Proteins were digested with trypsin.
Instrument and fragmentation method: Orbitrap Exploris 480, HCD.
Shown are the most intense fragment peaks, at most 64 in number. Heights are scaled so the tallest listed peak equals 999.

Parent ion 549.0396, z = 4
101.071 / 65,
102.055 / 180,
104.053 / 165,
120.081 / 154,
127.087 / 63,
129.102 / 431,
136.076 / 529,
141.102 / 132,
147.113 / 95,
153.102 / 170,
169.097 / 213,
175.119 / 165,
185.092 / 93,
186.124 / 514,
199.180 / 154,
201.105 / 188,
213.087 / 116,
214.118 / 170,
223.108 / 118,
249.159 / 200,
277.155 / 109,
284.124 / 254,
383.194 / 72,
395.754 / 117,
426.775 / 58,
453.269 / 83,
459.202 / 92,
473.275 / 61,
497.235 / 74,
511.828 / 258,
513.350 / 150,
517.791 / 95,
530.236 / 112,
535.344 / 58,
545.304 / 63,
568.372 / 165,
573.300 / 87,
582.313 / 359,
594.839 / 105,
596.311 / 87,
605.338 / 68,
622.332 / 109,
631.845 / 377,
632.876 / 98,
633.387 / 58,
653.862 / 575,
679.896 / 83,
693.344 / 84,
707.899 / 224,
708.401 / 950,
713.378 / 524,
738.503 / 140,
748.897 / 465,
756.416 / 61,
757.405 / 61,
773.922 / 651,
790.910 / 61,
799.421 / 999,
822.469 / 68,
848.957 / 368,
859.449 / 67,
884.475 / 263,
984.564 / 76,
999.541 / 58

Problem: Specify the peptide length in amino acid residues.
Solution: 19 residues long.

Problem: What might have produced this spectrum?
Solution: NVDPAVTAYVEEDRKLFAR (0.99)

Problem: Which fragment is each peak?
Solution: 102.055 (imm(E)), 120.081 (imm(F)), 136.076 (imm(Y)), 141.102 (int. PA-CO), 169.097 (int. PA), 175.119 (y1), 185.092 (int. DP-CO), 186.124 (a2), 213.087 (int. DP), 214.118 (b2), 284.124 (int. DPA), 383.194 (int. VDPA), 395.754 (y6(2+)), 453.269 (y7(2+)), 497.235 (b5), 517.791 (y8(2+)), 582.313 (y9(2+)), 622.332 (y16(3+)), 631.845 (y10(2+)), 713.378 (y11(2+)), 748.897 (y12(2+)), 790.910 (y13-NH3(2+)), 799.421 (y13(2+)), 848.957 (y14(2+)), 884.475 (y15(2+))